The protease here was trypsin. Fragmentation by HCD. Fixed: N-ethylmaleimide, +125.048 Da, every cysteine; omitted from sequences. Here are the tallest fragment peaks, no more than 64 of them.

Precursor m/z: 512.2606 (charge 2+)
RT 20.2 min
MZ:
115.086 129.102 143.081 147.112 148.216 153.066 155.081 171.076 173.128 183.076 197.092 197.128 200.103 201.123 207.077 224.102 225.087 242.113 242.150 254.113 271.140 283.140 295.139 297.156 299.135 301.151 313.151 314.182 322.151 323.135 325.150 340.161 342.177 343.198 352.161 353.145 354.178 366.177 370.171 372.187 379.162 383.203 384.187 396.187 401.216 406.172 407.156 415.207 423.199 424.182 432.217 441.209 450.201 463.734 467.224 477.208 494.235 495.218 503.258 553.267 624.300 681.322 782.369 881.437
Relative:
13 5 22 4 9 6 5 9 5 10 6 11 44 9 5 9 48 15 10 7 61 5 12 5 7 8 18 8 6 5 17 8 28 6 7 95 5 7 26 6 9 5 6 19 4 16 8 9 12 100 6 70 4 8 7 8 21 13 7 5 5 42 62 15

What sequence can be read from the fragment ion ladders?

Precursor m/z = 512.2606, charge = 2+, neutral mass = 1022.507 Da.

We read the y series from the C-terminus, starting from water plus a proton (19.018):
y1 147.112: +128.094 = K
y(n) 553.267: +406.155 = residues not identified by this step
y(n) 624.300: +71.033 = A
y(n) 681.322: +57.022 = G
y(n) 782.369: +101.047 = T
y(n) 881.437: +99.068 = V
Subtracting the last y ion from MH+: 142.08 = maybe A + A

b series | from N-terminus | start H+ (1.007):
b2 143.081: +142.074 = maybe A + A
b3 242.150: +99.069 = V
b4 343.198: +101.048 = T

Together the steps give [142.074 Da]VTGA[406.155 Da]K, with each open stretch written as its mass.

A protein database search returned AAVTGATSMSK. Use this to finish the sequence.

142.074: AA, 142.074 by calculation
406.155: TSMS, 406.152 by calculation
Peptide mass: 1022.507 Da (calculated).

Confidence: 0.99
Fragment ions: {"147.112": "y1", "553.267": "y5", "624.300": "y6", "681.322": "y7", "782.369": "y8", "881.437": "y9", "143.081": "b2", "242.150": "b3", "343.198": "b4", "129.102": "y1-H2O", "432.217": "y9-H2O^2", "115.086": "a2", "503.258": "prec-H2O^2"}